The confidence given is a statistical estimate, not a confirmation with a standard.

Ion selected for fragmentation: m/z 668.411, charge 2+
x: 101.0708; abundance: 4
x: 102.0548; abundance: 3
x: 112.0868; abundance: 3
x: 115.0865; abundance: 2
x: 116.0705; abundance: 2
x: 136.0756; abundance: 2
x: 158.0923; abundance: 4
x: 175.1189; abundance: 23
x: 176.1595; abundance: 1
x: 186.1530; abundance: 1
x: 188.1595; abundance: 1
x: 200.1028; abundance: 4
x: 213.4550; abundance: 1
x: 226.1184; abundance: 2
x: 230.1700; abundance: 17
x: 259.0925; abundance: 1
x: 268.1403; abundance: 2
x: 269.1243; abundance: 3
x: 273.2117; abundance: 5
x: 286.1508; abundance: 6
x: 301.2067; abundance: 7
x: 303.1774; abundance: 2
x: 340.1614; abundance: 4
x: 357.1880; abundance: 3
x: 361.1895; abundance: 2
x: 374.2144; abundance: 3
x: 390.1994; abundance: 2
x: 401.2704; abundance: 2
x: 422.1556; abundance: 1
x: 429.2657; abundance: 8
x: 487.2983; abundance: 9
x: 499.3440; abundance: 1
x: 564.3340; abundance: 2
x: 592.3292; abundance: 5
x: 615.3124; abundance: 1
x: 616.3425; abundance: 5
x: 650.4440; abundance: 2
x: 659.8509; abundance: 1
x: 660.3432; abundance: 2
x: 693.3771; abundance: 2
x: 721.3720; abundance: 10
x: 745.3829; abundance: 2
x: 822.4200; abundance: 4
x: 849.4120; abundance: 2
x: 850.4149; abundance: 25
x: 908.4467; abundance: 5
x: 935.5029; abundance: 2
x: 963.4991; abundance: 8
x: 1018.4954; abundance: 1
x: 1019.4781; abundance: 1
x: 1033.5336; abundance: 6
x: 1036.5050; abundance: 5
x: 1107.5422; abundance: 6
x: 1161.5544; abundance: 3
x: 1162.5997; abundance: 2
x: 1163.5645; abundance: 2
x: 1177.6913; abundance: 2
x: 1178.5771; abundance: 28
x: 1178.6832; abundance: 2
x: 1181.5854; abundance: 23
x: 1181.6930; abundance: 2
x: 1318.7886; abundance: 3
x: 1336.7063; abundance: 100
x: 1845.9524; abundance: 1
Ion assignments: imm Q 101.0708, imm E 102.0548, imm R-NH3 112.0868, y1-NH3 158.0923, y1 175.1189, whole tag 230.1700, a1 273.2117, y2-NH3 286.1508, b1 301.2067, y2 303.1774, y5-H2O 660.3432
ID: [TMT6plex]-AK[TMT6plex]EVFQR
How sure: 0.85
Close rivals: none
Formula: C55[13C]8H104N14[15N]2O15
Share of listed intensity explained: 19%
Source protein: Guanylate-binding protein 6 (GBP6, Q6ZN66)
Protein's organism: Homo sapiens
Precursor neutral mass: 1334.807 Da

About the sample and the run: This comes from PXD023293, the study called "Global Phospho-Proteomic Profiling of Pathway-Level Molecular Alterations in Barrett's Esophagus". Sample from Homo sapiens. Conditions of this sample: material: esophageal biopsy; multiplexed: Barrett's esophagus, paired adjacent normal and non-Barrett's control biopsies. The sample was digested using trypsin. Which instrument? Q Exactive HF-X. These are deconvoluted peaks, so an ion of higher charge, the precursor included, can appear at its 1+ m/z.